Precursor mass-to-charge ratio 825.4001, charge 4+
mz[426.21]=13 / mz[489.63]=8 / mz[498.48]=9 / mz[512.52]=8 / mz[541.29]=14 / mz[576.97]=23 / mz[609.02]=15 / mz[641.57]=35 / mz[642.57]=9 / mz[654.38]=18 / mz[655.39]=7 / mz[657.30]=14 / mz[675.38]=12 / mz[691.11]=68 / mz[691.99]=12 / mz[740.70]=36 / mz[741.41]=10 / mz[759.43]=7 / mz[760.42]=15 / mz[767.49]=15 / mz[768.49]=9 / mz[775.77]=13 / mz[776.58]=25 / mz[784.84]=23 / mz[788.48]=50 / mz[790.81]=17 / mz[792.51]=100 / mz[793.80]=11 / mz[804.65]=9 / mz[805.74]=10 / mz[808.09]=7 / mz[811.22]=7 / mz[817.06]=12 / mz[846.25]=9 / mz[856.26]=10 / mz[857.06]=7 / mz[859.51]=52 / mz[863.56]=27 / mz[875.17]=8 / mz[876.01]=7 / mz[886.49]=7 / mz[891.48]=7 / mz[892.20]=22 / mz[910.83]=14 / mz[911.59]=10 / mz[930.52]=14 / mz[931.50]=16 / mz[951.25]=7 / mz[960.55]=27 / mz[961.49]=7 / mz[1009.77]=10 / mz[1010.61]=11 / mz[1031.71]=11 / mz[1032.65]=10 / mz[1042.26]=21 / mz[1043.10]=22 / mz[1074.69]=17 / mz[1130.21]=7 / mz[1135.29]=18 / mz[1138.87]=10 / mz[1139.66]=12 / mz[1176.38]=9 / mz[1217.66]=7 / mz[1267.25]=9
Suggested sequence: (tmt)-LDVTGNGHEEVVAC(cam)AWDGQTYIIDHNR
Est. probability: 99%
Also possible: none in contention
Molecular formula: C139[13C]4H217N40[15N]O47S
Calculated monoisotopic mass: 3297.5676 Da
Error: +1.1 ppm
Bond coverage: 15 of 26
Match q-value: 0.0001
Observed mass: 3297.571 Da
Interpreted peaks: 426.21 -> y3 | 541.29 -> y4 | 654.38 -> y5 | 767.49 -> y6 | 930.52 -> y7 | 1031.71 -> y8 | 609.02 -> y10++ | 875.17 -> y14++ | 910.83 -> y15++ | 1009.77 -> y17++ | 1138.87 -> y19++ | 886.49 -> b7 | 512.52 -> b8++ | 576.97 -> b9++ | 641.57 -> b10++ | 691.11 -> b11++ | 740.70 -> b12++ | 891.48 -> b15++ | 856.26 -> b14++ or y22-H2O+++ | 1042.26 -> b17++ or b26+++ | 655.39 -> y5 isotope | 768.49 -> y6 isotope

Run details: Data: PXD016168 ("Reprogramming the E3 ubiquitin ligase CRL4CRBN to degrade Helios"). Sample species: Homo sapiens. The enzyme used for digestion was trypsin. Tandem mass spectra were obtained on Orbitrap Fusion Lumos by means of CID fragmentation. Fragment m/z values are accurate only to about 0.5.